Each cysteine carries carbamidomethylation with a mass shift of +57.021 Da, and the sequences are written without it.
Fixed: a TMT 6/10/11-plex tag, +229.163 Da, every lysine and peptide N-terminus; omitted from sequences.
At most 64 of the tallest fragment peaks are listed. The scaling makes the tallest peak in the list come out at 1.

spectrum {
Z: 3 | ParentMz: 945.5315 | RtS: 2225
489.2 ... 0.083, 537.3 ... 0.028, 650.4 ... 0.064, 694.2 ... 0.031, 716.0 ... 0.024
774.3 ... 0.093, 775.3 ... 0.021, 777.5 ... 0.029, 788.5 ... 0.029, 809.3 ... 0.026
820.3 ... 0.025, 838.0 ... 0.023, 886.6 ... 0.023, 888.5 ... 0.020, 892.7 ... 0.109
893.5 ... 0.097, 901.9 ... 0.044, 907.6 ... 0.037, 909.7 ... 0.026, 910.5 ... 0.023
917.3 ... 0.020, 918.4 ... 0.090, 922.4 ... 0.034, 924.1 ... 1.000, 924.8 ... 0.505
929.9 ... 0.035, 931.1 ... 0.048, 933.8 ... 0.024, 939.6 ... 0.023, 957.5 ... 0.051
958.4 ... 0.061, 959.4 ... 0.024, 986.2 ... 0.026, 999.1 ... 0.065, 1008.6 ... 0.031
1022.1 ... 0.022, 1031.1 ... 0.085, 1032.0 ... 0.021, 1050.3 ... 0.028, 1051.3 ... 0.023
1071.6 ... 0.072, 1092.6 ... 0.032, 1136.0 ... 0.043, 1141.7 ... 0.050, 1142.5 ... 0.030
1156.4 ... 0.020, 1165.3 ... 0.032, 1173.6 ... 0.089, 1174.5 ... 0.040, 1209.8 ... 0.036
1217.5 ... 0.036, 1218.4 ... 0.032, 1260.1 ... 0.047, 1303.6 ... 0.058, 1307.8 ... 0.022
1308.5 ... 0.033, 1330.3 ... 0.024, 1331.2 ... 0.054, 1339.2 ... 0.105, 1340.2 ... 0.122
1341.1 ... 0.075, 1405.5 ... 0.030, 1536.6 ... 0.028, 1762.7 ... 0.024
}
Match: SGDLGDM(ox)EPLKGTTPLMQKI - firm, 99%
Modified residues: oxidation on M7; Theoretical neutral mass: 2833.5538 Da; Bond coverage: 6 of 19; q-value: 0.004; Protein match: Isoform 1AC of Catenin delta-1 (CTNND1, O60716-3); Protein positions: 920-939; Taxon: Homo sapiens; Precursor neutral mass: 2833.573 Da
Peak labels:
* 892.7 = y12++
* 774.3 = b6
* 1173.6 = b18++ or y17++
* 1031.1 = y14++
* 489.2 = y2 or b3
* 958.4 = y6
* 957.5 = y13++
* 1217.5 = y9
* 1218.4 = y9 iso1
* 1142.5 = y8-H2O
* 1050.3 = b8
* 809.3 = b11++
* 959.4 = y6 iso1
* 1051.3 = b8 iso1
* 838.0 = b12++
* 775.3 = b6 iso1

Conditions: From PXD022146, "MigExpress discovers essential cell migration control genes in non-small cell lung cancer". The material is from Homo sapiens. Experimental condition: material: cultured cells (cell lysate); medium: RPMI with 10% FBS. Cleavage enzyme: trypsin. The instrument in this experiment was Orbitrap Fusion Lumos; ions were fragmented by CID. The fragment scans are low resolution (about ±0.5 m/z).